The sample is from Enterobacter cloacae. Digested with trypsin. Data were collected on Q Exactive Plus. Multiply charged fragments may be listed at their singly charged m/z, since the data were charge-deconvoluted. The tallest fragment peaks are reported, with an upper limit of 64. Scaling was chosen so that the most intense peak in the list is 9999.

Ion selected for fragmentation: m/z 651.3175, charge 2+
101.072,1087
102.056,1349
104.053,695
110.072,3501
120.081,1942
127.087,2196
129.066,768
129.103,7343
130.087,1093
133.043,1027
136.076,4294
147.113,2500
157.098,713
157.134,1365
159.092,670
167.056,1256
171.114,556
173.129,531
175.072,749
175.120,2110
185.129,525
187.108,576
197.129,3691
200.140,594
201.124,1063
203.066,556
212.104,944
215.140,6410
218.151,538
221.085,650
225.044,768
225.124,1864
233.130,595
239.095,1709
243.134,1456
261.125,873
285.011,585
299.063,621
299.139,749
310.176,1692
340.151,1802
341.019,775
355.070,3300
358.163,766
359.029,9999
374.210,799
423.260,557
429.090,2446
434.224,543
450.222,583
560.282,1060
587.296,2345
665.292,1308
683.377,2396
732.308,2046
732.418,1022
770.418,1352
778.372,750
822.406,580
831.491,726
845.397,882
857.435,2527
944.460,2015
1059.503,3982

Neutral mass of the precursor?
It is 1300.620 Da, since (m/z − 1.00728) × 2 gives that value.

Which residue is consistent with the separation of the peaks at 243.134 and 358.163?
The match is aspartate (D): gap 115.029, residue mass 115.027.

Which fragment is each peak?
147.113: y1 +K; 310.176: y2 +Y; 423.260: y3 +L; 683.377: y5 +PY; 770.418: y6 +S; 857.435: y7 +S; 944.460: y8 +S; 1059.503: y9 +D; 243.134: b2 +EI; 358.163: b3 +D; 129.103: y1-H2O; 130.087: y1-NH3; 225.124: b2-H2O; 340.151: b3-H2O; 102.056: a1; 215.140: a2; 374.210: PYL internal; 136.076: Imm-Y

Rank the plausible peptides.
EIDSSSPYLYK 99%

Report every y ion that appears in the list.
y1, y2, y3, y5, y6, y7, y8 and y9.

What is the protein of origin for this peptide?
Type VI secretion system tube protein Hcp (DM877_16850, A0A4Q2E8E0), residues 64 to 74; number of other genes with the same peptide: 9.

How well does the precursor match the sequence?
Calc. m/z 651.3166, error +1.3 ppm.

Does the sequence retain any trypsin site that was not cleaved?
No.